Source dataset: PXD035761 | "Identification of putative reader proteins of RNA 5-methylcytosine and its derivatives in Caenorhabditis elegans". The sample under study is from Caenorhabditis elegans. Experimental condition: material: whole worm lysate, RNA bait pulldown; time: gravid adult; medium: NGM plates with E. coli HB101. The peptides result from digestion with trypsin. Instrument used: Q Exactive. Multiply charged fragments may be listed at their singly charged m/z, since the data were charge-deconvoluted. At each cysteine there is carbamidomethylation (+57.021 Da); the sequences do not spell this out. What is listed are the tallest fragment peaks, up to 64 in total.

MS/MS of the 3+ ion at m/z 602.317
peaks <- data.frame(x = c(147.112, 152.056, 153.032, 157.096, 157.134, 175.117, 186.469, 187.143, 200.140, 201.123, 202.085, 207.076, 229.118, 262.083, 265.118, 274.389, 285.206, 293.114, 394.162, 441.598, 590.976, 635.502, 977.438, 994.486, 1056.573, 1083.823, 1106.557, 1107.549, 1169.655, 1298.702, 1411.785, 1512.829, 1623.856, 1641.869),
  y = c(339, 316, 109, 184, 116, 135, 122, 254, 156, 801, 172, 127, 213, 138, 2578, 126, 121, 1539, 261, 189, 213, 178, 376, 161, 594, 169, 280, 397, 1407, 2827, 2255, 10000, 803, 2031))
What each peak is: y_1 at 175.117; a_2 at 265.118; b_2 at 293.114; b_3 at 394.162; y_9 at 1056.573; y_10 at 1169.655; y_11 at 1298.702; y_12 at 1411.785; y_13 at 1512.829; y_14-H2O at 1623.856; y_14 at 1641.869
Suggested sequence: YETLELCRPVLAQGR (confident)
PTMs: only the fixed ones; Molecular formula: C78H129N23O24S; Calculated mass: 1803.9302 Da; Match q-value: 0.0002; Organism: Caenorhabditis elegans; Observed mass: 1803.929 Da